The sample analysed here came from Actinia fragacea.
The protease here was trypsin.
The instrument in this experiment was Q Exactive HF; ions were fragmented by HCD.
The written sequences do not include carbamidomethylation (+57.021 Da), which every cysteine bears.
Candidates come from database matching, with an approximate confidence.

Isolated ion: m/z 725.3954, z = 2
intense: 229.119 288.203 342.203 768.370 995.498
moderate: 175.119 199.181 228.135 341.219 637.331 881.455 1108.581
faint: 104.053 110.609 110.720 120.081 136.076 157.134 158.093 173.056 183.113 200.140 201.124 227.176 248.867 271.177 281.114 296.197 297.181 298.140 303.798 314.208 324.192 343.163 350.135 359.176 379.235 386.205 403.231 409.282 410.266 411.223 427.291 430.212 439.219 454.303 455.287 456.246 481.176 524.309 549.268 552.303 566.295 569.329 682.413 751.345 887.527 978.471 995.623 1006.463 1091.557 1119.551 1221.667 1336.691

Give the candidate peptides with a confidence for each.
LDLINLMAYDLR (very high)

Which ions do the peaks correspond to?
995.498 (y8), 288.203 (y2), 768.370 (y6), 342.203 (b3), 229.119 (b2), 881.455 (y7), 637.331 (y5), 1108.581 (y9), 175.119 (y1), 199.181 (internal LI-CO), 228.135 (internal IN), 341.219 (internal LIN), 201.124 (a2), 566.295 (y4), 978.471 (y8-NH3), 456.246 (internal DLIN), 552.303 (b5-NH3), 314.208 (a3), 569.329 (b5), 1221.667 (y10), 427.291 (a4), 1336.691 (y11), 403.231 (y3), 200.140 (internal IN-CO), 227.176 (internal LI), 324.192 (b3-H2O), 682.413 (b6), 1091.557 (y9-NH3), 359.176 (internal NLM), 136.076 (imm Y), 455.287 (b4), 350.135 (internal AYD), 386.205 (y3-NH3), 104.053 (imm M), 430.212 (internal NLMA), 271.177 (y2-NH3), 454.303 (internal LINL), 158.093 (y1-NH3), 549.268 (y4-NH3), 751.345 (y6-NH3), 481.176 (internal MAYD)

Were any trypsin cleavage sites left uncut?
None present.

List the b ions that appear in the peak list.
b2, b3, b4, b5 and b6.

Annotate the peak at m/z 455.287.
The signal at m/z 455.287 is annotated b4: the first 4 residues (LDLI), charge 1+.

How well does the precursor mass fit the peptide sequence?
Taking 725.3921 as the calculated m/z, the error equals +4.5 ppm.